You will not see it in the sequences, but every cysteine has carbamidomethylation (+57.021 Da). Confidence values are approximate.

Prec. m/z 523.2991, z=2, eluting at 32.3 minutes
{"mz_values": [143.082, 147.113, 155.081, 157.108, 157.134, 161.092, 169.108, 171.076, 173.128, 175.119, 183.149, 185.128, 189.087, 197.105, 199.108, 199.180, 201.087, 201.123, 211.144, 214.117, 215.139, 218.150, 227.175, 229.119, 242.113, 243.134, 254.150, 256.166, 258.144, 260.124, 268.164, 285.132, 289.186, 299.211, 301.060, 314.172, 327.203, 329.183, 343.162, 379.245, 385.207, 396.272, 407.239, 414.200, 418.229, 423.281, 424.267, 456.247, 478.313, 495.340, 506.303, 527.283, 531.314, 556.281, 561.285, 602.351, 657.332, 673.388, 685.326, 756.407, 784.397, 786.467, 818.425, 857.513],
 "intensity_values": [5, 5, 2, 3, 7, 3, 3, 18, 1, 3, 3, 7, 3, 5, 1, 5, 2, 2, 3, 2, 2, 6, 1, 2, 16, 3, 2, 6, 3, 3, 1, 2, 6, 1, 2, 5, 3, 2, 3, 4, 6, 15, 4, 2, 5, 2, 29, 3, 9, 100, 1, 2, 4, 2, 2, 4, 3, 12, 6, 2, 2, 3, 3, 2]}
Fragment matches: {"y1": 147.113, "a2": 161.092, "b2-H2O": 171.076, "b2": 189.087, "y2-NH3": 201.123, "y2": 218.150, "b3-H2O": 242.113, "int(AIA)": 256.166, "b3": 260.124, "y3": 289.186, "int(ALE)": 314.172, "int(AIAA)": 327.203, "int(AALE)": 385.207, "y4": 418.229, "y5": 531.314, "y6": 602.351, "y7": 673.388, "y8": 786.467, "y9": 857.513}
First choice: STAIAALEAAK [almost certain, 99%]
Modifications: none; Monoisotopic mass: 1044.5815 Da; Matched intensity: 29%; Cleavages seen: 9 of 10; Taxon: Madurella mycetomatis; Precursor neutral mass: 1044.584 Da; Specificity: one end was not made by the enzyme; Order not fixed by the main ion series: S1-T2

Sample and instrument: Species: Madurella mycetomatis. Protein digestion was performed with trypsin. Run on Q Exactive, fragmented with HCD.